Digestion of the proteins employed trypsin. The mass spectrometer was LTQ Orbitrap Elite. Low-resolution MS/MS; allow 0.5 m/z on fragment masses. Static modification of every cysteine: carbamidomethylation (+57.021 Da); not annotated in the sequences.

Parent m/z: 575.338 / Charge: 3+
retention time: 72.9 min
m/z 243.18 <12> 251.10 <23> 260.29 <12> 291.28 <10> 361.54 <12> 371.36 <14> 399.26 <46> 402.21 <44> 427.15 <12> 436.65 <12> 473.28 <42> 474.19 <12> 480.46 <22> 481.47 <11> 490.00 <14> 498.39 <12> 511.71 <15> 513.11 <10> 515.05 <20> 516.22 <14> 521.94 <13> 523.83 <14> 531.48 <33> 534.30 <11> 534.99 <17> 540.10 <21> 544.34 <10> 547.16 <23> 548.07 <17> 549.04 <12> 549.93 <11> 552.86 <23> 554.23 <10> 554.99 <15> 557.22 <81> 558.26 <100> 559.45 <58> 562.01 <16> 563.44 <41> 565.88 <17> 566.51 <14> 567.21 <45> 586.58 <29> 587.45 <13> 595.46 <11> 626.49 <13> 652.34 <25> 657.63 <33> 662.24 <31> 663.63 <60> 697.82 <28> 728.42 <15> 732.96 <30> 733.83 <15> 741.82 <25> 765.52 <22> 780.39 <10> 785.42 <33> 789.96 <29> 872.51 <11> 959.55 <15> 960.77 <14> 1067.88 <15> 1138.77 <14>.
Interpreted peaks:
260.29 → y(2) +IK
402.21 → y(4) +AA
473.28 → y(5) +A
586.58 → y(6) +L
657.63 → y(7) +A
728.42 → y(8) +A
785.42 → y(9) +G
872.51 → y(10) +S
436.65 → y(10)++
959.55 → y(11) +S
480.46 → y(11)++
663.63 → y(15)++
741.82 → y(17)++ +GV
243.18 → b(2) +LE
399.26 → b(4) +GV
595.46 → b(6) +PV
652.34 → b(7) +G
765.52 → b(8) +I
534.30 → b(12)++
1138.77 → b(13) +A
626.49 → b(14)++ +L
662.24 → b(15)++ +A
732.96 → b(17)++ +AA
490.00 → b(11)-H2O++
474.19 → y(5) isotope
587.45 → y(6) isotope
Candidate: LEGVPVGISSGAALAAAIK
Estimated probability: 0.99
Intensity explained: 42%; Cleavages seen: 13 of 18; Measured neutral mass: 1722.992 Da; Stretches of unproven order: L1-E2, G3-V4, P5-V6, I18-K19